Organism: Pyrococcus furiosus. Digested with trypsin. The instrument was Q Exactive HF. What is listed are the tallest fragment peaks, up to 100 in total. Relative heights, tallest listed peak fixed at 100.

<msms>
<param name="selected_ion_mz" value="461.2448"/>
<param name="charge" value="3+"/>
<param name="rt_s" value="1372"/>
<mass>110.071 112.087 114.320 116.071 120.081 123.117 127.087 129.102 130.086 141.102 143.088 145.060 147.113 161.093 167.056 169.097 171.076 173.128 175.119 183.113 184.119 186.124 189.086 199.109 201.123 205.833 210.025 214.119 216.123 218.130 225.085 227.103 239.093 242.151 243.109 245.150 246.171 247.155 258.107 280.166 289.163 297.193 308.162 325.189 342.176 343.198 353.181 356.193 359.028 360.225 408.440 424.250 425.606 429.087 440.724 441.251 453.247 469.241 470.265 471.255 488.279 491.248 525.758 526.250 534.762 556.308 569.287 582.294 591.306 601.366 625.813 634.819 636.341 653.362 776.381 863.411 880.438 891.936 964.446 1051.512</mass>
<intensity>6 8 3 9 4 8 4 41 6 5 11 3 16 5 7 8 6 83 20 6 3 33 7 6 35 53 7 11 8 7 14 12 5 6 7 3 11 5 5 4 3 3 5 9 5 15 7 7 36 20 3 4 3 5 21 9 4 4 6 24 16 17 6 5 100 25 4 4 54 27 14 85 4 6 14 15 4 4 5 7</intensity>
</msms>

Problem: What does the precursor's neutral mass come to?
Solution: 1380.713 Da; that is (m/z − 1.00728) times 3.

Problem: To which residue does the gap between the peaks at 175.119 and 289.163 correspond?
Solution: For a gap of 114.044, the match is asparagine (N), with residue mass 114.043.

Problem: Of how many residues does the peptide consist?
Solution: Residues: 13.

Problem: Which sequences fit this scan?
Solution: {"ISISTSGGSFRNR": "near certain"}

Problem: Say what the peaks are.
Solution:
m/z 534.762: y10(2+)
m/z 634.819: y12(2+)
m/z 173.128: a2
m/z 591.306: y11(2+)
m/z 201.123: b2
m/z 440.724: y8(2+)
m/z 175.119: y1
m/z 491.248: y9(2+)
m/z 863.411: y8-NH3
m/z 776.381: y7-NH3
m/z 625.813: y12-H2O(2+)
m/z 112.087: imm. R-NH3
m/z 189.086: ST internal
m/z 171.076: ST-H2O internal
m/z 525.758: y10-H2O(2+)
m/z 183.113: b2-H2O
m/z 161.093: ST-CO internal
m/z 526.250: y10-NH3(2+)
m/z 880.438: y8
m/z 120.081: imm. F
m/z 582.294: y11-H2O(2+)
m/z 289.163: y2
m/z 145.060: SG internal

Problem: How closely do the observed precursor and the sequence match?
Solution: theoretical_mz=461.2443; error=+1.2 ppm.

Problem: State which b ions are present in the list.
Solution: b2.

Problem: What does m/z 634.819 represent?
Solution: Ion y12(2+) is the peak at m/z 634.819: the last 12 residues (SISTSGGSFRNR), charge 2+.

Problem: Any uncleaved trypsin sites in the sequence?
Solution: Missed after R11; count 1.